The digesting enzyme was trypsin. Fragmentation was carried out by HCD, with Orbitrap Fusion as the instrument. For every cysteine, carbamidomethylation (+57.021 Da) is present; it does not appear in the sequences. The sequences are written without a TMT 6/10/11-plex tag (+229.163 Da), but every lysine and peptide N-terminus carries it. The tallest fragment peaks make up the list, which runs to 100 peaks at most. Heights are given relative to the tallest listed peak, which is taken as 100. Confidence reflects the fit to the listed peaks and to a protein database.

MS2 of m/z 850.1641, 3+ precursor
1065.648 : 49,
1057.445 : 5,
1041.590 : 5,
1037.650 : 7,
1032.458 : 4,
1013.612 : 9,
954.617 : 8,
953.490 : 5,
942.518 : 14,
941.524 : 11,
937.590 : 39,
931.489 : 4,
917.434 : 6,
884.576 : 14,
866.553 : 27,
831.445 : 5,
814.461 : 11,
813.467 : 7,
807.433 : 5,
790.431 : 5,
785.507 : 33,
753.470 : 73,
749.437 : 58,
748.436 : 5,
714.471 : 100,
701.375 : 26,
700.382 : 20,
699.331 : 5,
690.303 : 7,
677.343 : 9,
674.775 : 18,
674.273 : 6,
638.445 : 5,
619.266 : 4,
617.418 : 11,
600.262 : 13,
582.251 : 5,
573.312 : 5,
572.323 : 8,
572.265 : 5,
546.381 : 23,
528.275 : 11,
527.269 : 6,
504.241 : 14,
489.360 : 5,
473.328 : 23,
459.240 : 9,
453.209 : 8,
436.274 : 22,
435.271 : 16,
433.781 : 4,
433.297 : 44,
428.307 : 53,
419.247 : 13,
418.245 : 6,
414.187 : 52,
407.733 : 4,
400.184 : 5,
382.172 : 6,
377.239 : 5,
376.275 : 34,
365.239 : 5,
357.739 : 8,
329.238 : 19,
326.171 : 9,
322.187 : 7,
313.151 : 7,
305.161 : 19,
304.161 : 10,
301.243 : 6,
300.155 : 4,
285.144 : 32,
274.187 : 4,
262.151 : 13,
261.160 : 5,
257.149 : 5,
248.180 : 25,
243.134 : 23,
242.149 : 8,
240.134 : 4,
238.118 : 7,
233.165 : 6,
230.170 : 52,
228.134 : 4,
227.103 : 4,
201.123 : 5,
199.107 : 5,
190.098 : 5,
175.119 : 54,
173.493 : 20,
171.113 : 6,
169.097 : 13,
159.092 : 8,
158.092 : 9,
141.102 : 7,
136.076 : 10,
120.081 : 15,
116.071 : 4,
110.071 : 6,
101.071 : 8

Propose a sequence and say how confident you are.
{"VVPLDLAQPTGGSAEVAPAIGK": 0.99}

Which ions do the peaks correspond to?
y1 376.275
y2 433.297
y3 546.381
y4 617.418
y5 714.471
y5 2+ 357.739
y6 785.507
y7 884.576
y8 1013.612
b1 329.238
b2 428.307
b4 638.445
b5 753.470
b6 866.553
b7 937.590
b8 1065.648
a1 301.243
a8 1037.650
int. APA 240.134
int. AIG 242.149
int. DLA 300.155
int. PTGG 313.151
int. PLD 326.171
int. PTGGS 400.184
imm. Q 101.071
tag ion 230.170

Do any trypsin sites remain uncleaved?
There are none.

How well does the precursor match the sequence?
Theoretical m/z 850.1632; mass error +1.1 ppm.

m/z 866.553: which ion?
The m/z 866.553 peak is b6, meaning the first 6 residues (VVPLDL), charge 1+.

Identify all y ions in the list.
y1, y2, y3, y4, y5, y6, y7 and y8.